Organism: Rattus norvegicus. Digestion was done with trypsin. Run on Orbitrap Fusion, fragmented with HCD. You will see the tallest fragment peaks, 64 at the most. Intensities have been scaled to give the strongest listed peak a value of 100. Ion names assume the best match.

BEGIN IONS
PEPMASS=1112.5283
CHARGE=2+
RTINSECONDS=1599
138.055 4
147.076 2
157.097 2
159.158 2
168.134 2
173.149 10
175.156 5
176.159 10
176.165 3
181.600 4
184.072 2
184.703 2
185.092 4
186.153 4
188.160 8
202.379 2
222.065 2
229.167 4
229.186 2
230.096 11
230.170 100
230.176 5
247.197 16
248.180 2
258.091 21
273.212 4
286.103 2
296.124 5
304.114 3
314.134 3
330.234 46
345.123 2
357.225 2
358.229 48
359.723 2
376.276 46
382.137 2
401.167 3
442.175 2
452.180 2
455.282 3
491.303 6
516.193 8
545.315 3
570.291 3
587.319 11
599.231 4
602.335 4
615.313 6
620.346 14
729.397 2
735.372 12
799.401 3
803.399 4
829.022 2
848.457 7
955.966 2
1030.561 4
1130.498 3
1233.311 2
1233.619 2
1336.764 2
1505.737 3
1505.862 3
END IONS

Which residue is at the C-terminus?
That is lysine (K).

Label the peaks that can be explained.
157.097 → internal-PS-CO
185.092 → internal-PS
230.096 → internal-PC[Carbamidomethyl]-CO
230.170 → tag ion
258.091 → internal-PC[Carbamidomethyl]
286.103 → internal-SES-H2O
296.124 → internal-PSE-H2O
304.114 → internal-SES
314.134 → internal-PSE
330.234 → a1
345.123 → internal-C[Carbamidomethyl]PS
358.229 → b1
376.276 → y1
401.167 → internal-PSES
442.175 → internal-PC[Carbamidomethyl]PS
455.282 → b2
491.303 → y2
516.193 → internal-PSESD
587.319 → a3
602.335 → y3-H2O
615.313 → b3
620.346 → y3
735.372 → y4
799.401 → b5
848.457 → y5
1030.561 → y7-CH4SO
1130.498 → b8

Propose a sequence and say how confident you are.
1. [TMT6plex]-QPC[Carbamidomethyl]PSESDM[Oxidation]VIDEDK[TMT6plex] | confident

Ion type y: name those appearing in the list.
y1, y2, y3, y4 and y5.